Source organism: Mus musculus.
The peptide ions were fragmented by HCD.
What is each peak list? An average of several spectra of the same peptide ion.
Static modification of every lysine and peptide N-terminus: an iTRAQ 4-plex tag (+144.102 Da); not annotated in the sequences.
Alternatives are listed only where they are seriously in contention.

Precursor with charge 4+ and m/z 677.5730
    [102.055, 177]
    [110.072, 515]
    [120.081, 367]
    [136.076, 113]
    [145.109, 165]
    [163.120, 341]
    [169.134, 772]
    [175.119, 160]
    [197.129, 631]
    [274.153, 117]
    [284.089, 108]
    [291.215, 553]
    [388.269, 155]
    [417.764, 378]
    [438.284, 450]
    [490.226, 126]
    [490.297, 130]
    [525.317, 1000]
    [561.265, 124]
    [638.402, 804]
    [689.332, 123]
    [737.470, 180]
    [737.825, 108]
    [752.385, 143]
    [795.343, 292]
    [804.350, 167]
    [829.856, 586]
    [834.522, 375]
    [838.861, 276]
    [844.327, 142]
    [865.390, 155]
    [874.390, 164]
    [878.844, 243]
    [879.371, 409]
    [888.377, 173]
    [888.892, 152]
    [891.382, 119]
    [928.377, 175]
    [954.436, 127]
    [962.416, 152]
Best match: ESEAQDSVS(ph)RGSDDSVPVISFK
Probability correct: 0.70
Not ruled out: ESEAQDSVSRGS(ph)DDSVPVISFK (0.20); ESEAQDS(ph)VSRGSDDSVPVISFK (0.10)
Protein: Ribosomal protein S6 kinase delta-1 (Rps6kc1, Q8BLK9)
Position in protein: 647-668
Species: Mus musculus
Annotated peaks, assuming the first:
    [102.055, 177] immonium E
    [110.072, 515] unknown
    [120.081, 367] immonium F
    [136.076, 113] unknown
    [145.109, 165] whole tag
    [163.120, 341] unknown
    [169.134, 772] VP-CO internal
    [175.119, 160] unknown
    [197.129, 631] VP internal
    [274.153, 117] b1
    [284.089, 108] unknown
    [291.215, 553] y1
    [388.269, 155] unknown
    [417.764, 378] y6++
    [438.284, 450] y2
    [490.226, 126] b3
    [490.297, 130] unknown
    [525.317, 1000] y3
    [561.265, 124] b4
    [638.402, 804] y4
    [689.332, 123] unknown
    [737.470, 180] y5
    [737.825, 108] b13-H3PO4++
    [752.385, 143] unknown
    [795.343, 292] b14-H3PO4++
    [804.350, 167] b6
    [829.856, 586] unknown
    [834.522, 375] y6
    [838.861, 276] b15-H3PO4++
    [844.327, 142] b14++
    [865.390, 155] unknown
    [874.390, 164] unknown
    [878.844, 243] b15-H2O++
    [879.371, 409] unknown
    [888.377, 173] unknown
    [888.892, 152] unknown
    [891.382, 119] b7
    [928.377, 175] b16-H2O++
    [954.436, 127] unknown
    [962.416, 152] unknown